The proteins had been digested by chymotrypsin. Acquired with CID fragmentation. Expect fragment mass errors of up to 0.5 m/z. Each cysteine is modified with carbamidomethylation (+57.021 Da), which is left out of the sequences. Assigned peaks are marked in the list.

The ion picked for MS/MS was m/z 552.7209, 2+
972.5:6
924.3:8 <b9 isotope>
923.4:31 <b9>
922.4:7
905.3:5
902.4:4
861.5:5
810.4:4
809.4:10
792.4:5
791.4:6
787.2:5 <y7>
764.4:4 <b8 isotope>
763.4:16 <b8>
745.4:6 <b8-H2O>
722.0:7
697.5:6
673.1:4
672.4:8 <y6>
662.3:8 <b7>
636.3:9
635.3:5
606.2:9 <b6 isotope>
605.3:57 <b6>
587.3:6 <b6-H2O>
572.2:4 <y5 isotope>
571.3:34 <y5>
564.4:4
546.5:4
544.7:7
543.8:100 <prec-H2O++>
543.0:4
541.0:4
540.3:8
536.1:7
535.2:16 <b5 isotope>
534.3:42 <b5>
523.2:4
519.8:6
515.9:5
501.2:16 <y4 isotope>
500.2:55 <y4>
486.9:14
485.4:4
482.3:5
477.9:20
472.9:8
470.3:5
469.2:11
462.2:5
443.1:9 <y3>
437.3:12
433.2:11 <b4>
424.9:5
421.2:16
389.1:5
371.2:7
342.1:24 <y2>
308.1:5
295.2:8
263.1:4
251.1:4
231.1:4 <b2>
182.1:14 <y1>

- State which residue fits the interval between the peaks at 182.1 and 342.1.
  The step is 160.0; cysteine (C) with carbamidomethylation has residue mass 160.0 and matches it.

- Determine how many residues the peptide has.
  Number of residues: 10.

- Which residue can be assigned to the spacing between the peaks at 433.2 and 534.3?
  The gap amounts to 101.1; the matching residue is threonine (T) at residue mass 101.0.

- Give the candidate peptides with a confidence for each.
  VMSDTAGTCY
Confidence: secure

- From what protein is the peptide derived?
  Immunoglobulin mu heavy chain (P0DOX6), residues 567 to 576.